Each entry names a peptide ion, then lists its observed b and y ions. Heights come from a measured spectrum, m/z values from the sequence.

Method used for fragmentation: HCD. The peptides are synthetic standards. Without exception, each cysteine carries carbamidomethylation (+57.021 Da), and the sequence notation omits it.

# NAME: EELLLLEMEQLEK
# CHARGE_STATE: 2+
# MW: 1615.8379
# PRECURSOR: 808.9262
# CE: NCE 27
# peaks
147.113	9 = y1
259.092	28 = b2
276.155	7 = y2
372.177	46 = b3
389.239	7 = y3
485.261	30 = b4
517.298	10 = y4
598.345	21 = b5
646.341	12 = y5
679.884	1 = y11²⁺
711.429	10 = b6
777.381	27 = y6
840.471	4 = b7
906.424	63 = y7
971.512	3 = b8
1019.508	100 = y8
1100.554	3 = b9
1132.592	69 = y9
1245.676	22 = y10
1341.697	1 = b11
1358.760	9 = y11

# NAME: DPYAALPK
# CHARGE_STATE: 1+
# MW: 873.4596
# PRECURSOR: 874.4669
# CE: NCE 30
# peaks
213.087	4 = b2
244.166	25 = y2
357.250	13 = y3
376.150	13 = b3
428.287	6 = y4
447.187	26 = b4
499.324	5 = y5
518.225	100 = b5
631.309	42 = b6
759.440	23 = y7

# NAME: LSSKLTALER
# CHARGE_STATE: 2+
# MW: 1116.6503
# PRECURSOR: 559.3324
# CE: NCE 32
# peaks
175.119	21 = y1
201.123	12 = b2
304.162	4 = y2
415.758	21 = y7²⁺
416.250	16 = b4
417.246	8 = y3
459.274	33 = y8²⁺
488.283	23 = y4
502.790	56 = y9²⁺
529.334	13 = b5
589.330	94 = y5
630.382	2 = b6
701.419	1 = b7
702.414	100 = y6
830.509	15 = y7
917.541	26 = y8
943.546	1 = b9
1004.573	10 = y9

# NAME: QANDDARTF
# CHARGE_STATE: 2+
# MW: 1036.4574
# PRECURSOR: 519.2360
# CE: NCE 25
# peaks
166.086	24 = y1
200.103	27 = b2
267.134	28 = y2
314.146	4 = b3
386.173	1 = b7²⁺
419.688	17 = y7²⁺
423.235	40 = y3
429.173	3 = b4
436.696	10 = b8²⁺
455.207	4 = y8²⁺
494.272	87 = y4
544.200	4 = b5
609.299	68 = y5
724.326	56 = y6
771.338	3 = b7
838.369	100 = y7
909.406	23 = y8

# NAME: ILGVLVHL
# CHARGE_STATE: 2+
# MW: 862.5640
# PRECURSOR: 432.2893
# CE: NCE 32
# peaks
132.102	3 = y1
227.175	14 = b2
269.161	100 = y2
284.197	5 = b3
368.229	19 = y3
383.265	5 = b4
481.313	10 = y4
580.382	4 = y5
637.403	40 = y6
750.487	16 = y7

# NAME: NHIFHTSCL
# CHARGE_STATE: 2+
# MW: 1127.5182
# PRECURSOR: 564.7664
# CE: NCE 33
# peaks
132.102	17 = y1
252.109	100 = b2
292.133	46 = y2
325.164	12 = b5²⁺
365.193	38 = b3
375.688	9 = b6²⁺
379.165	8 = y3
499.219	7 = b8²⁺
512.262	19 = b4
617.271	15 = y5
649.320	11 = b5
764.340	17 = y6
877.424	15 = y7

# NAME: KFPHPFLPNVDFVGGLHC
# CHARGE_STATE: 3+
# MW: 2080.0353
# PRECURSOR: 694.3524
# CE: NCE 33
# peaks
179.048	31 = y1
215.099	3 = y3²⁺
255.645	1 = b4²⁺
276.171	10 = b2
304.171	4 = b5²⁺
316.107	100 = y2
321.655	2 = y6²⁺
373.223	2 = b3
377.705	24 = b6²⁺
395.189	1 = y7²⁺
429.191	9 = y3
434.247	22 = b7²⁺
482.774	10 = b8²⁺
486.213	14 = y4
510.282	42 = b4
539.795	22 = b9²⁺
543.234	96 = y5
589.329	8 = b10²⁺
607.335	4 = b5
607.785	18 = y11²⁺
642.303	45 = y6
646.843	16 = b11²⁺
664.327	3 = y12²⁺
720.377	6 = b12²⁺
754.404	9 = b6
769.911	2 = b13²⁺
786.387	2 = y14²⁺
789.371	30 = y7
798.422	1 = b14²⁺
826.933	1 = b15²⁺
867.488	39 = b7
904.398	36 = y8
1003.467	10 = y9
1078.583	13 = b9
1117.510	7 = y10
1177.652	2 = b10
1214.562	10 = y11
1292.679	3 = b11

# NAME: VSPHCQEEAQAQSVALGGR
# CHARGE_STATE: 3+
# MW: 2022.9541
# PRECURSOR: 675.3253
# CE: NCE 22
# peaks
187.108	6 = b2
232.140	5 = y2
289.162	41 = y3
330.195	1 = y7²⁺
394.225	16 = y8²⁺
402.246	25 = y4
421.219	4 = b4
429.743	11 = y9²⁺
473.283	79 = y5
484.201	12 = b8²⁺
493.773	13 = y10²⁺
519.719	23 = b9²⁺
529.291	6 = y11²⁺
572.352	46 = y6
583.748	85 = b10²⁺
619.267	65 = b11²⁺
659.383	100 = y7
683.296	76 = b12²⁺
709.309	8 = b6
726.812	44 = b13²⁺
776.346	20 = b14²⁺
787.442	71 = y8
811.865	25 = b15²⁺
838.351	7 = b7
858.479	50 = y9
868.407	20 = b16²⁺
896.918	7 = b17²⁺
919.434	10 = y17²⁺
967.394	13 = b8
986.538	11 = y10
1038.431	23 = b9
1057.575	2 = y11
1166.490	18 = b10
1237.527	15 = b11

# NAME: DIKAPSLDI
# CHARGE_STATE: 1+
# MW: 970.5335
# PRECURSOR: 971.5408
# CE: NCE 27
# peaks
229.118	4 = b2
247.129	3 = y2
357.213	9 = b3
360.213	5 = y3
428.250	60 = b4
447.245	1 = y4
525.303	5 = b5
544.298	100 = y5
612.335	6 = b6
615.335	46 = y6
725.419	18 = b7
743.430	21 = y7
840.446	15 = b8
856.514	14 = y8

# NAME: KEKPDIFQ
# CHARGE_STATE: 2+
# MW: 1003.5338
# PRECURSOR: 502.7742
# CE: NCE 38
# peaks
147.076	100 = y1
258.145	12 = b2
294.145	35 = y2
299.663	7 = b5²⁺
386.240	16 = b3
407.229	13 = y3
598.320	15 = b5
619.309	8 = y5
711.404	19 = b6
747.404	6 = y6
858.472	9 = b7
876.446	4 = y7